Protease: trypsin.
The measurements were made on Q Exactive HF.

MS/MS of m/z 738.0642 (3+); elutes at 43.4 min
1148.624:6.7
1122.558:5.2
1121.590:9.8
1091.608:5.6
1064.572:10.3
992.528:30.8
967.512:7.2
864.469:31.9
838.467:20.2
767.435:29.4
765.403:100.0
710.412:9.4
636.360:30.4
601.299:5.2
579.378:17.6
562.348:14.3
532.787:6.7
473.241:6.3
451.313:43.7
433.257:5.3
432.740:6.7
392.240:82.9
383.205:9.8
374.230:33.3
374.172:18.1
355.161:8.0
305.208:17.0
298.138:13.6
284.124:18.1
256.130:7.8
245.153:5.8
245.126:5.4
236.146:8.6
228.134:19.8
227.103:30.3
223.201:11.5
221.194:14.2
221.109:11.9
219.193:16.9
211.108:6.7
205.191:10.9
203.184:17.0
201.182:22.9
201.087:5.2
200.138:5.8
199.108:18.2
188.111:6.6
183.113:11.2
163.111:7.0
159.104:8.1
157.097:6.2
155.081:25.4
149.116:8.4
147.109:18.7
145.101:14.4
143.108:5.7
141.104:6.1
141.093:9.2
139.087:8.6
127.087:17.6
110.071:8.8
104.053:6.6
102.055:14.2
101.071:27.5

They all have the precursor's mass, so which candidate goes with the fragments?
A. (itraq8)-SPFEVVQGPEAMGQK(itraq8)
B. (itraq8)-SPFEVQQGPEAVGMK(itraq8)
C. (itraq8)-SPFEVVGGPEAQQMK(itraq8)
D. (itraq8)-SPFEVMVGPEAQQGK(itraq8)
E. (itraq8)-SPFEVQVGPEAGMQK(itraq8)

E
b and y ions matched: 14 for A, 6 for B, 7 for C, 5 for D and 16 for E.

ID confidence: 99%
Fragment matches:
  101.071 imm. Q
  102.055 imm. E
  104.053 imm. M
  127.087 int(GP-CO)
  155.081 int(GP)
  157.097 int(VG)
  199.108 int(PE-CO)
  200.138 int(VQ-CO)
  201.087 int(EA)
  227.103 int(PE)
  228.134 int(VQ)
  245.126 int(PF)
  284.124 int(GPE)
  298.138 int(PEA)
  305.208 whole tag
  355.161 int(GPEA)
  374.172 int(PFE)
  392.240 b1
  451.313 y1
  532.787 y7++
  562.348 y2-NH3
  579.378 y2
  636.360 b3
  710.412 y3
  765.403 b4
  767.435 y4
  838.467 y5
  864.469 b5
  967.512 y6
  992.528 b6
  1064.572 y7
  1091.608 b7
  1121.590 y8
  1148.624 b8